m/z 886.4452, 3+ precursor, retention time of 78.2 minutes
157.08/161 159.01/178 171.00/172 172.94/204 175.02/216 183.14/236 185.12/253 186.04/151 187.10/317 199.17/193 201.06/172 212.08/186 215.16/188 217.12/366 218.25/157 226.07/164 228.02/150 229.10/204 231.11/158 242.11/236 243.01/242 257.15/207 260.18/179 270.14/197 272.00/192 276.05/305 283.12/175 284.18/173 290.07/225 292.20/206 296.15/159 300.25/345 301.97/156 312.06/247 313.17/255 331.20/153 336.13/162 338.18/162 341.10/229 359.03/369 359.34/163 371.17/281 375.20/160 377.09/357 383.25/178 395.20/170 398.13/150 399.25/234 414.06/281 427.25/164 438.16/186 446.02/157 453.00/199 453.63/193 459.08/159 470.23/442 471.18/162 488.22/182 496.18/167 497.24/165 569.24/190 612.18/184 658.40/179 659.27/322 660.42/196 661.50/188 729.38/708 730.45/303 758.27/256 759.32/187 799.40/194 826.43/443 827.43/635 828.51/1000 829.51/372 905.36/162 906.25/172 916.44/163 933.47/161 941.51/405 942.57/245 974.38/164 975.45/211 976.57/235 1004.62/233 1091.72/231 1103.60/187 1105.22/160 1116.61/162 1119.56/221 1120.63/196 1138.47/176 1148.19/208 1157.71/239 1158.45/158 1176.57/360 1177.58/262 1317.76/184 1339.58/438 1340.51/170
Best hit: KLASGFGEDVDGYC[Carbamidomethyl]DTIVAVAEVIK as its M+1 isotope
ID confidence: 99%
Next best: -
PTMs: carbamidomethylation on C14
Calculated mass: 2655.3102 Da
Intensity explained: 35%
Bonds covered: 16 of 24
From protein: Exocyst complex component 3 (EXOC3, O60645)
Protein's organism: Homo sapiens
Precursor neutral mass: 2656.314 Da (M+1 peak)
Stretches of unproven order: K1-L2, S4-G5, F6-G7, E8-D9, V10-D11, D15-T16, V20-A21, I24-K25
Peak annotations: y2+ 260.18 | y3+ 359.03 | y4+ 488.22 | y6+ 658.40 | y7+ 729.38 | y8+ 828.51 | y9+ 941.51 | y11+ 1157.71 | y12++ 659.27 | b2+ 242.11 | b3+ 313.17 | b3++ 157.08 | b5++ 229.10 | b7++ 331.20 | b9+ 905.36 | b11+ 1119.56 | b12+ 1176.57 | b13+ 1339.58 | y4-H2O+ 470.23 | b3-NH3+ 296.15 | b12-H2O+ 1158.45 | y4-H2O+ isotope 471.18 | y7+ isotope 730.45 | y8+ isotope 829.51 | y9+ isotope 942.57 | b11+ isotope 1120.63 | b12+ isotope 1177.58 | b13+ isotope 1340.51

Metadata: The sample is from Homo sapiens. Recorded for this sample: strain: U2OS; material: cell lysate immunoprecipitate; treatment: neocarzinostatin; time: 2 h; antibody: S2P-RNAPII; extract: immunoprecipitation, on-bead digestion. Digestion was done with trypsin. Instrument used: Orbitrap Fusion Lumos. Fragmentation used: HCD. Fragment masses are of low resolution, good to about 0.5 m/z.